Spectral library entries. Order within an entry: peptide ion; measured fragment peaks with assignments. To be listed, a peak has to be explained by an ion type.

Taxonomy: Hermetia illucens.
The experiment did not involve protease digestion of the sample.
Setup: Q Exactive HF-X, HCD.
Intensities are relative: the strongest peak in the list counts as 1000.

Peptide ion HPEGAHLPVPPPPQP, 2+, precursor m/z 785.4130
110.072 : 946 (imm H)
116.071 : 224 (y1)
167.119 : 107 (int(PP-CO))
195.114 : 147 (int(PP))
226.119 : 534 (y2-H2O)
227.103 : 157 (y2-NH3)
235.120 : 243 (b2)
323.171 : 228 (y3-H2O)
341.183 : 184 (y3)
371.686 : 164 (b7^2)
420.225 : 220 (y4-H2O)
438.236 : 1000 (y4)
460.743 : 117 (b9-H2O^2)
469.748 : 507 (b9^2)
492.226 : 92 (b5)
517.278 : 497 (int(PPPPQ))
535.291 : 457 (y5)
566.801 : 151 (b11^2)
605.305 : 166 (int(PEGAHL))
615.324 : 131 (b12^2)
629.284 : 120 (b6)
632.342 : 946 (y6)
714.374 : 118 (a7)
742.363 : 409 (b7)
839.417 : 122 (b8)
910.494 : 198 (a9)
920.469 : 335 (b9-H2O)
938.488 : 744 (b9)
1035.542 : 146 (b10)
Posterior probability: 99%

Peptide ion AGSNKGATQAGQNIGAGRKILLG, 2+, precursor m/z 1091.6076
216.098 : 65 (b3)
243.146 : 101 (int(NK))
312.132 : 95 (b4-H2O)
330.143 : 131 (b4)
441.210 : 172 (b5-NH3)
458.238 : 160 (b5)
497.247 : 90 (b6-H2O)
498.231 : 113 (b6-NH3)
515.258 : 180 (b6)
569.271 : 79 (b7-NH3)
586.294 : 316 (b7)
669.332 : 59 (b8-H2O)
687.343 : 168 (b8)
756.511 : 200 (y7)
797.394 : 59 (b9-H2O)
815.402 : 171 (b9)
827.554 : 112 (y8)
862.997 : 86 (y18^2)
875.946 : 63 (b19-NH3^2)
932.005 : 154 (b20-H2O^2)
941.009 : 345 (b20^2)
975.554 : 62 (y20-NH3^2)
984.058 : 140 (y20^2)
989.035 : 115 (b21-NH3^2)
1027.581 : 104 (y21^2)
1045.585 : 117 (b22-NH3^2)
1054.092 : 411 (b22^2)
1071.527 : 79 (b12)
1082.605 : 373 (p-H2O^2)
1083.099 : 1000 (p-NH3^2)
1111.698 : 183 (y11)
1185.561 : 106 (b13)
1239.756 : 92 (y12)
1296.779 : 525 (y13)
1298.648 : 119 (b14)
1367.813 : 435 (y14)
1478.860 : 92 (y15-NH3)
1495.878 : 283 (y15)
1596.919 : 403 (y16)
1667.967 : 216 (y17)
1724.981 : 737 (y18)
Posterior probability: 99%